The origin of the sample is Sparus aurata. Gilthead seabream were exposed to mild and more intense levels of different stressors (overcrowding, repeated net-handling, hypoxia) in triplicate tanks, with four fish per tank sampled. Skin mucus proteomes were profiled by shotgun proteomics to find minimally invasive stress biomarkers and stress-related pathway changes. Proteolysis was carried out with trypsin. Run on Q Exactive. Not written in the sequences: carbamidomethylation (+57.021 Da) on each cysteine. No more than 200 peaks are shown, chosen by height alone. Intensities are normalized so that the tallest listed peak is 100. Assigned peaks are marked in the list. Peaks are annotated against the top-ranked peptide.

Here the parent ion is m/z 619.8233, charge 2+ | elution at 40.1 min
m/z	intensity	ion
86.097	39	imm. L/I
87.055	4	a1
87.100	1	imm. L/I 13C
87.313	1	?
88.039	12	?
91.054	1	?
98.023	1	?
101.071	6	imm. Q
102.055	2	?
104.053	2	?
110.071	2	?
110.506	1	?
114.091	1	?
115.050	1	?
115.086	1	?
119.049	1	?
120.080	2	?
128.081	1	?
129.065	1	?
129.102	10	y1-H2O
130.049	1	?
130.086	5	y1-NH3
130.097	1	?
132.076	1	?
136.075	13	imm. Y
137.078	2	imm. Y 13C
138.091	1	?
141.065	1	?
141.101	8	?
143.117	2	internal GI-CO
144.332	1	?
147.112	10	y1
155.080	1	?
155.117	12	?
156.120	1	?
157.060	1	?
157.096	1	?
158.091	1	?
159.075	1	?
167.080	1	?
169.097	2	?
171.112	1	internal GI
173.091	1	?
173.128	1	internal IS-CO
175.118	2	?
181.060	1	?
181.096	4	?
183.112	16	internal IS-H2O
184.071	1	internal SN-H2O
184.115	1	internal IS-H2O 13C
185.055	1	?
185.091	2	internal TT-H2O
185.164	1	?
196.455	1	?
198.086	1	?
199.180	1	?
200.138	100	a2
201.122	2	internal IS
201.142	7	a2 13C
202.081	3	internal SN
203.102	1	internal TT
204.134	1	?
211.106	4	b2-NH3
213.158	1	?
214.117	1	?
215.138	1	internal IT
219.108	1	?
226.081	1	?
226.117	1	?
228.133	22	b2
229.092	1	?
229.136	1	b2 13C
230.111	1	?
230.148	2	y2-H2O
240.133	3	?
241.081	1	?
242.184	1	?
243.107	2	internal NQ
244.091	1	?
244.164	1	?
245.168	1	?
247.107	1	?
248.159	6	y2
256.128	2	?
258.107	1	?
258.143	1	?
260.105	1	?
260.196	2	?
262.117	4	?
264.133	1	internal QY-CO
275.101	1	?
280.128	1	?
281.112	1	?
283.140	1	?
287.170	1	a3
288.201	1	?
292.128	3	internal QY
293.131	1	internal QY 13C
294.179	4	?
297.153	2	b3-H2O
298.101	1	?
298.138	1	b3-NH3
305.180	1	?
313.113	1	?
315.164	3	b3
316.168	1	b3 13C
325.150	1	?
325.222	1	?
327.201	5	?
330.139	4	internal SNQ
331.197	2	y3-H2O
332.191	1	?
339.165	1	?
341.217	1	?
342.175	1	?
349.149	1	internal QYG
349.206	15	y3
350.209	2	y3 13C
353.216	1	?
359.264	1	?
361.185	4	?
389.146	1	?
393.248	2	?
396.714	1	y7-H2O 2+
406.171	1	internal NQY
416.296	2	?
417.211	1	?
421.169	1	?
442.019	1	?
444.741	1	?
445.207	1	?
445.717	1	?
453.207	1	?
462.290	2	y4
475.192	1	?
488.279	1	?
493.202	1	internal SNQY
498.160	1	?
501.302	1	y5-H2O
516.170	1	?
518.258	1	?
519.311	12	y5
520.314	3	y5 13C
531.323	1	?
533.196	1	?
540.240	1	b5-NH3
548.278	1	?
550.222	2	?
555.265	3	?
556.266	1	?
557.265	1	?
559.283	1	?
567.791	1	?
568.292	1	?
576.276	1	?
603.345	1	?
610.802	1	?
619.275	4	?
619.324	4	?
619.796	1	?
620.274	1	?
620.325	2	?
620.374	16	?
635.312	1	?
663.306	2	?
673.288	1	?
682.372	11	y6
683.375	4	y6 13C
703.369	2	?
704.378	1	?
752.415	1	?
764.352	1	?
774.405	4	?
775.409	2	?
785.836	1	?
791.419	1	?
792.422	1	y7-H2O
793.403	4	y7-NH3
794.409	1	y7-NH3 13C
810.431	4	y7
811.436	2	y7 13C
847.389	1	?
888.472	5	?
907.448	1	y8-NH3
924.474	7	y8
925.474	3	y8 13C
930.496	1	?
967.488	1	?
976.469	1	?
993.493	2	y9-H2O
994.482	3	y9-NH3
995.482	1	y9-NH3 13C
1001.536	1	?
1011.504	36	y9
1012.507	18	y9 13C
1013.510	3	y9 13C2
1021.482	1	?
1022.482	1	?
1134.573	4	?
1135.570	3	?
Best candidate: NISNQYGITTK, probability 99%
Modified residues: none; Formula: C53H87N15O19; Theoretical neutral mass: 1237.6303 Da; Error: +1.4 ppm; Matched intensity: 66%; Bonds covered: 9 of 10; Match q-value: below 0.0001; From protein: Secernin 3 (SCRN3, A0A671YHA2); Taxon: Sparus aurata; Order taken from the database: N1-I2